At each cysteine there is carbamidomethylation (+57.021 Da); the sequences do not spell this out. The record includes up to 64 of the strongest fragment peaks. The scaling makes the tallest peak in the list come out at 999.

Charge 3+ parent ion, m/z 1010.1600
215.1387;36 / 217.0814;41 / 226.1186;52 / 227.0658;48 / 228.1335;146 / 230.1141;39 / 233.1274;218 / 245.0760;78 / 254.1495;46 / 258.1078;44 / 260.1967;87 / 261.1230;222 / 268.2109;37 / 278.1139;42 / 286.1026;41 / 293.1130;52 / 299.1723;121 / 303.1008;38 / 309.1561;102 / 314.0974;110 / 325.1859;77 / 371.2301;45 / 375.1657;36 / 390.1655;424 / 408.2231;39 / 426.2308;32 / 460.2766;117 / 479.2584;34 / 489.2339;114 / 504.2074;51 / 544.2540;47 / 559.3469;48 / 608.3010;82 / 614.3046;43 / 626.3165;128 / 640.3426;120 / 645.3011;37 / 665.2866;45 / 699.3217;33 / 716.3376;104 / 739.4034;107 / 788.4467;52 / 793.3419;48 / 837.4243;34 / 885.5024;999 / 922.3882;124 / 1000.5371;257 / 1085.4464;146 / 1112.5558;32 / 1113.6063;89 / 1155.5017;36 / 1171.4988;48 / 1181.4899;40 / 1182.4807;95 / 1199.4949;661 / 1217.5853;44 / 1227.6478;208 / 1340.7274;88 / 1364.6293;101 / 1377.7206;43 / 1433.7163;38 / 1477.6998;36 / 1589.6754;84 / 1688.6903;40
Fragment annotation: 260.1967: y2 +IK, 460.2766: y4 +AE, 559.3469: y5 +V, 788.4467: y8 +GAT, 885.5024: y9 +P, 1000.5371: y10 +D, 1113.6063: y11 +L, 1227.6478: y12 +N, 1340.7274: y13 +L, 217.0814: b2 +TD, 665.2866: b5 +REY, 793.3419: b6 +Q, 922.3882: b7 +E, 1085.4464: b8 +Y, 1199.4949: b9 +N, 371.2301: y3-H2O, 1181.4899: b9-H2O, 1182.4807: b9-NH3, 1171.4988: a9, 226.1186: internal PGA, 228.1335: internal LN, 230.1141: internal GAT, 233.1274: internal PY-CO, 258.1078: internal QE, 261.1230: internal PY, 278.1139: internal YN, 293.1130: internal EY, 375.1657: internal YNP, 390.1655: internal PYE, 426.2308: internal PGATV, 489.2339: internal PYEV, 504.2074: internal EYNP
Likeliest peptide: TDREYQEYNPYEVLNLDPGATVAEIK selected as M+1 (confidence 90%)
Modified residues: none
Molecular formula: C134H203N33O47
Explained intensity: 70%
Source protein: Translocation protein SEC63 homolog (SEC63, Q9UGP8)
Protein's organism: Homo sapiens
Observed mass: 3027.458 Da (M+1 peak)
Residues the ladder does not order: T1-D2, R3-Y5, P10-V13, G19-T21, A23-E24, I25-K26

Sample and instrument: The material is from Homo sapiens. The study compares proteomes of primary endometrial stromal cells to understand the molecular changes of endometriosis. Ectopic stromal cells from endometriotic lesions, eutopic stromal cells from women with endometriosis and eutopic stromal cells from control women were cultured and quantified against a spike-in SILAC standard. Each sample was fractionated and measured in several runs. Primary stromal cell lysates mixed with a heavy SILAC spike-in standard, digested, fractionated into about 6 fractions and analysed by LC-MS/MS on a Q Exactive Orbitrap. The sample: material: eutopic endometrial stromal cells; method: SILAC spike-in standard, Q Exactive LC-MS/MS. Digestion was done with trypsin. MS/MS fragmentation: HCD.